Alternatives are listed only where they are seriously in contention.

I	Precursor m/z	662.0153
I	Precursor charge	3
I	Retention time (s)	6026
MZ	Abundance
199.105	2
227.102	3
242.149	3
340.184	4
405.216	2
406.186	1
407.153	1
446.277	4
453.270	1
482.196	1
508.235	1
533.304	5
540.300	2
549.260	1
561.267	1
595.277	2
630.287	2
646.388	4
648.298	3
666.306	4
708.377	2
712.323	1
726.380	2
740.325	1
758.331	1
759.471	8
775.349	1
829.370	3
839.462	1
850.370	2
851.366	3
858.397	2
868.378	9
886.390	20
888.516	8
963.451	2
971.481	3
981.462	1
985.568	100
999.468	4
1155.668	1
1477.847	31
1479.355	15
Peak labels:
199.11 internal PE-CO
227.10 internal PE
242.15 b2
340.18 internal IPE
405.22 b3
446.28 y3
453.27 internal IPEL
533.30 y4
540.30 internal PELLS
561.27 b5-H2O
646.39 y5
648.30 b6-H2O
666.31 b6
726.38 internal PELLSW
759.47 y6
829.37 b7
858.40 a8
868.38 b8-H2O
886.39 b8
888.52 y7
971.48 a9
981.46 b9-H2O
985.57 y8
999.47 b9
1155.67 y10
Suggested sequence: LQYSSSYGIPELLSWLK (0.99)
Modified residues: none
Monoisotopic mass: 1983.0353 Da
Error: -5.7 ppm
Matched intensity: 74%
Backbone bonds with an ion: 11 of 16
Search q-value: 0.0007
Protein match: Kynurenine/alpha-aminoadipate aminotransferase, mitochondrial (Aadat, Q64602)
Position in protein: 72-88
Organism: Rattus norvegicus
Measured neutral mass: 1983.024 Da
Specificity: one end was not made by the enzyme

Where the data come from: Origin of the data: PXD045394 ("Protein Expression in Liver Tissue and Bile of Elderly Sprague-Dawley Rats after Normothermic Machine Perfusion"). Taxonomy: Rattus norvegicus. Sample conditions: strain: Sprague-Dawley; material: liver tissue. Protein digestion was performed with trypsin. The instrument was impact II.